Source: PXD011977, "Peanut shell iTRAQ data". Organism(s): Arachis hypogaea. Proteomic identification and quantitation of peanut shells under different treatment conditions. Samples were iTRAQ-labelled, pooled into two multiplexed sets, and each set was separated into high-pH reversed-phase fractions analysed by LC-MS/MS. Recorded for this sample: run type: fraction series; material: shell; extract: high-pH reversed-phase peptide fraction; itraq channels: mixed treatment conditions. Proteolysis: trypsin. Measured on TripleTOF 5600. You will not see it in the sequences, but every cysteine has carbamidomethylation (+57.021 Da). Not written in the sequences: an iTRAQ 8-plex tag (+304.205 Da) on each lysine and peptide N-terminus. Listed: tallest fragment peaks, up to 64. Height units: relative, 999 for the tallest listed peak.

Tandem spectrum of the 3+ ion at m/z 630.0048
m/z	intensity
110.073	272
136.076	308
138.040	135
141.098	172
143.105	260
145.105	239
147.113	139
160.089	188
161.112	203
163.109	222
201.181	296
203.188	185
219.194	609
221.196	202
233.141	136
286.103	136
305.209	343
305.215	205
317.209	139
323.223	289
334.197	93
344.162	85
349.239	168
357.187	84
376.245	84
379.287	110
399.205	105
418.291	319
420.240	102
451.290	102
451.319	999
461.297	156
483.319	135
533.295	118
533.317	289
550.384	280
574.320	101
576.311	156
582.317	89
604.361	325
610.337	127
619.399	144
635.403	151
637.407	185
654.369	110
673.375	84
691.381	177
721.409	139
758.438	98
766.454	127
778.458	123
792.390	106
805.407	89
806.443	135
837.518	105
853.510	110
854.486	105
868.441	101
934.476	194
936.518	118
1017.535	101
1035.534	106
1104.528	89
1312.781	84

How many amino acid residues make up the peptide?
The peptide has 12 residues.

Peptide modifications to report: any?
Negative.

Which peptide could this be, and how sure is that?
IDASNETSESVK
ID confidence: secure

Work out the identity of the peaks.
y1 +K: 451.319
y2 +V: 550.384
y3 +S: 637.407
y4 +E: 766.454
y5 +S: 853.510
b1 +I: 418.291
b2 +D: 533.317
b3 +A: 604.361
b4 +S: 691.381
b6 +NE: 934.476
b7 +T: 1035.534
y3-H2O: 619.399
y6-H2O: 936.518
y7-H2O^2+: 533.295
b4-H2O: 673.375
b7-H2O: 1017.535
b8-H2O: 1104.528

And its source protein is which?
GrpE protein homolog (Ahy_A07g031245, A0A445C3C5), residues 943 to 954.

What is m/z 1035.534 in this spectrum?
The m/z 1035.534 peak is b7, meaning the first 7 residues (IDASNET), charge 1+.

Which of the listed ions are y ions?
y1, y2, y3, y4 and y5.